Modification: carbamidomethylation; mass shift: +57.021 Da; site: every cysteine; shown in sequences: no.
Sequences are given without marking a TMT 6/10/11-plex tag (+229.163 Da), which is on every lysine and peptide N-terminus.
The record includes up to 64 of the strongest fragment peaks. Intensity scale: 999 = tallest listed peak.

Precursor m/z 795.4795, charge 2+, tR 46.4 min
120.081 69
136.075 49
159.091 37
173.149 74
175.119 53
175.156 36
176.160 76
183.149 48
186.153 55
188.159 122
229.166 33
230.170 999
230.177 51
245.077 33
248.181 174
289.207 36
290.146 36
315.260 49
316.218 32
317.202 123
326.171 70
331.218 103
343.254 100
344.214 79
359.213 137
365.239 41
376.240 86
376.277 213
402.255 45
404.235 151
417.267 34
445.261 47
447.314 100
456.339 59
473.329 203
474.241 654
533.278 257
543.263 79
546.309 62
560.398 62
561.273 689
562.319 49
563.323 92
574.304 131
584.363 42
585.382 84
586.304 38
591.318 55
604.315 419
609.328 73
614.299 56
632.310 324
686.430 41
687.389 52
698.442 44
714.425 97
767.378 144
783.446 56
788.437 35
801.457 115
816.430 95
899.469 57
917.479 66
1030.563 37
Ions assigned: [(376.277, "y1 +K"), (447.314, "y2 +A"), (560.398, "y3 +L"), (344.214, "b1 +N"), (445.261, "b2 +T"), (574.304, "b3 +E"), (687.389, "b4 +L"), (816.430, "b5 +E"), (917.479, "b6 +T"), (1030.563, "b7 +L"), (899.469, "b6-18"), (316.218, "a1"), (417.267, "a2"), (546.309, "a3"), (788.437, "a5"), (230.170, "whole tag")]
Candidates, best first:
  NTELETLLAK: 90%
Explained intensity: 27%; Bond coverage: 9 of 9; Protein match: E3 ubiquitin-protein ligase Midline-1 (Mid1, P82458); Position in protein: 234-243; Measured neutral mass: 1588.944 Da; Residues whose order the peaks leave open: none

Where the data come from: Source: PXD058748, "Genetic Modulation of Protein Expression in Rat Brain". The sample was obtained from Rattus norvegicus. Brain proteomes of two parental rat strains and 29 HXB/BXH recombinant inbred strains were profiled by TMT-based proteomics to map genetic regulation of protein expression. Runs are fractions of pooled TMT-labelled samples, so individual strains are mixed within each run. Sample details: material: whole brain. The protein sample was treated with trypsin for digestion. Instrument = Orbitrap Fusion; fragmentation = HCD.